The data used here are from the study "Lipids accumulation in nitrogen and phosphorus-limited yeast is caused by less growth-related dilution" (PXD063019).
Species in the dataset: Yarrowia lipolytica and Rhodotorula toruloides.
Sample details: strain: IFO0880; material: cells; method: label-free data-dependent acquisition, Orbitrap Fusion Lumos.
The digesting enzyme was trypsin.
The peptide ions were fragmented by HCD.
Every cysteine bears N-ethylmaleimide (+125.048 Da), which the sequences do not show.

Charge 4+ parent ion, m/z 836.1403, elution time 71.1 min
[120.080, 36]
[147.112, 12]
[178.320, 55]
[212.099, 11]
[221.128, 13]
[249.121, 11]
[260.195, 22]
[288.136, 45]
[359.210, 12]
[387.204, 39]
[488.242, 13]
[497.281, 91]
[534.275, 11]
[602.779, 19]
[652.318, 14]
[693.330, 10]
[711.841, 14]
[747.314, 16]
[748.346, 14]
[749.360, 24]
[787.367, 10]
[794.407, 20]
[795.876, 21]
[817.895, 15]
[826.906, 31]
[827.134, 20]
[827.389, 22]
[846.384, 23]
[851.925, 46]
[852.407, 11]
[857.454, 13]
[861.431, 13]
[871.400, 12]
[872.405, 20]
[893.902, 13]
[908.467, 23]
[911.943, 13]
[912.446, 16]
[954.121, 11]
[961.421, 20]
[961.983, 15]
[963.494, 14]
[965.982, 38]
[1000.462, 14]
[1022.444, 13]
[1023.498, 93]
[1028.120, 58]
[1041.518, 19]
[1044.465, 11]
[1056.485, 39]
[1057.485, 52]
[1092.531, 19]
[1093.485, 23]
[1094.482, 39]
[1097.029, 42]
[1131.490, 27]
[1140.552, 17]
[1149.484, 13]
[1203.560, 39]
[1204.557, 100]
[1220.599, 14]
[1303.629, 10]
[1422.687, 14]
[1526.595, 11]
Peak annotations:
ion	m/z
y1 +K	147.11
y2 +I	260.20
y7	857.45
y9 +PS	1041.52
y13 2+	794.41
y14 2+ +D	851.93
y15 2+ +L	908.47
y16 2+ +D	965.98
y17 2+ +D	1023.50
y18 2+ +F	1097.03
y19 2+ +S	1140.55
y25 3+	954.12
b7	747.31
b8 +V	846.38
b9 +D	961.42
b11 +TS	1149.48
b14 +FDD	1526.60
b27 3+	1028.12
b11-H2O	1131.49
a2	212.10
immonium F	120.08
Ranking:
1. (-17.03)-QQQNGHAVDTSFDDLDLNRYPSPTHFDIK, probability 99%
Modifications: cyclisation to pyroglutamate on the N-terminus
Calculated mass: 3340.5385 Da
Precursor mass error: -1.9 ppm
Precursor neutral mass: 3340.532 Da
Residues the ladder does not order: Q1-N4, G5-A7, L17-Y20, P21-S22, P23-D27